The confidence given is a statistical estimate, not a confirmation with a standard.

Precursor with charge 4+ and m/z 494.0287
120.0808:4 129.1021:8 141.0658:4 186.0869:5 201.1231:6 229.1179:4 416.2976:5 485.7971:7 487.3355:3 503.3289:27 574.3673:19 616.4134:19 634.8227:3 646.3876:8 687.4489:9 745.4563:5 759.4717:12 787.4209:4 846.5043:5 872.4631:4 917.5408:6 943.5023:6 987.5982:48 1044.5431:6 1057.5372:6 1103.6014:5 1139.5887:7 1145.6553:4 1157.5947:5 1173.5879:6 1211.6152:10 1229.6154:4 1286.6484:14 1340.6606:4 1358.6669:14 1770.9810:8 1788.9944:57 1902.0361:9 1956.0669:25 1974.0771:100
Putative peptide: ANPRKFNLDATELSIRK (prob. 0.99)
Modified residues: none
Molecular formula: C86H145N27O26
Intensity explained: 22%
Bond coverage: 8 of 16
Source protein: Syntaxin-6 (STX6, O43752)
Precursor neutral mass: 1972.086 Da
Fragment assignments:
120.08 immonium F
129.10 y1-H2O
186.09 b2
416.30 y3
503.33 y4
616.41 y5
745.46 y6
846.50 y7
917.54 y8
1145.66 y10
1211.62 b11-NH3
1340.66 b12-NH3
1770.98 y15-NH3

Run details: Organism: Homo sapiens. Conditions of this sample: strain: C8166; material: T cell line cells; treatment: uninfected; extract: HLA class I-bound peptides (W6/32 immunoprecipitation). No protease digestion was performed before the peptides were measured. Instrument: Orbitrap Fusion Lumos.